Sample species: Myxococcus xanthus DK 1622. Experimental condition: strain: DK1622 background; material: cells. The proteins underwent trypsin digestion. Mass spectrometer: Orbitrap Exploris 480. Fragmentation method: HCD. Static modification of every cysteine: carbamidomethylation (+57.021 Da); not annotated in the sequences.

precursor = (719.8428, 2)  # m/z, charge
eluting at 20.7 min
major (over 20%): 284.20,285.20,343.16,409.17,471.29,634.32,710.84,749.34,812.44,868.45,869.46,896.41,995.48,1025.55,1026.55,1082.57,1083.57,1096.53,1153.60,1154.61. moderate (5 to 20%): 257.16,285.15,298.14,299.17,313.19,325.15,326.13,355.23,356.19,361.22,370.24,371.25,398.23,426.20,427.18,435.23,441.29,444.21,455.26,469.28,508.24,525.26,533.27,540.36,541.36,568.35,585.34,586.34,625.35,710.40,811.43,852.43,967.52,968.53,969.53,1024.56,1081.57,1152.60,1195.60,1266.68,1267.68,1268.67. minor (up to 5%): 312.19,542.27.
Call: QDVTVFN[Deamidated]TGDSVR (high, 99%)
Chemical formula: C60H95N17O24; Calculated mass: 1437.6736 Da; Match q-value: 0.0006; Organism: Myxococcus xanthus; Precursor neutral mass: 1437.671 Da; Order not fixed by the main ion series: Q1-D2, G9-D10, S11-R13
Peaks accounted for: y_3 at 361.22; y_5 at 533.27; y_6 at 634.32; y_7 at 749.34; y_8 at 896.41; y_9 at 995.48; y_10 at 1096.53; y_11 at 1195.60; b_3 at 343.16; b_4 at 444.21; y_2-NH3 at 257.16; b_3-H2O at 325.15; b_3-NH3 at 326.13; b_4-H2O at 426.20; b_4-NH3 at 427.18; b_5-H2O at 525.26; prec-H2O++ at 710.84